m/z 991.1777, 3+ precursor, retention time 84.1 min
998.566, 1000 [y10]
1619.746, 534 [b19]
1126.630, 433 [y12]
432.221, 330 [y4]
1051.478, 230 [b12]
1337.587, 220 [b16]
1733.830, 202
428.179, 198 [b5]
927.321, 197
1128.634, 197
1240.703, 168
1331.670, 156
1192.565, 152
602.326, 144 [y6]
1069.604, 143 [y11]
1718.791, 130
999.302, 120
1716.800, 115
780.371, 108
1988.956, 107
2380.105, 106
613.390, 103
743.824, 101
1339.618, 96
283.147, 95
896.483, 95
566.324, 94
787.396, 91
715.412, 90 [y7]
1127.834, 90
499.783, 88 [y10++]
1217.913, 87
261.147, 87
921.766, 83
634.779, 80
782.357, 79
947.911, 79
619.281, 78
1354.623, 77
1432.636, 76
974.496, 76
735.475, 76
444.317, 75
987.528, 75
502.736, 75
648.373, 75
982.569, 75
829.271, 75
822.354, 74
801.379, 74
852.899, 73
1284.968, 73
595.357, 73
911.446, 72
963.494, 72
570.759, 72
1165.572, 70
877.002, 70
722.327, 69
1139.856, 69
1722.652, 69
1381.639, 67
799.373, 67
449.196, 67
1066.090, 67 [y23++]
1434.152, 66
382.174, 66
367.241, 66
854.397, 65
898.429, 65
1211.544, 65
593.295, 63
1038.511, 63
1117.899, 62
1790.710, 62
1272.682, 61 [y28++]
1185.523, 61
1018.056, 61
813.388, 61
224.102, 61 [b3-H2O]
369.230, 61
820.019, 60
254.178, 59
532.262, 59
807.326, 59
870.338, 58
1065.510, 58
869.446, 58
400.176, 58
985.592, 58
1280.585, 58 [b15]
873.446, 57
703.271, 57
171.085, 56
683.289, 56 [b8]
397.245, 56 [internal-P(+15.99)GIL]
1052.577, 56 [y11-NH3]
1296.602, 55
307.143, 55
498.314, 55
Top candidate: GPSGEPGTTGPP(+15.99)GTAGPQGLLGAP(+15.99)GILGLP(+15.99)GSR (35%)
Measured neutral mass: 2970.511 Da

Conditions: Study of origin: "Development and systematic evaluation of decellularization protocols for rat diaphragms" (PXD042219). This sample is of Rattus norvegicus origin. Protease: trypsin. Instrument used: impact II.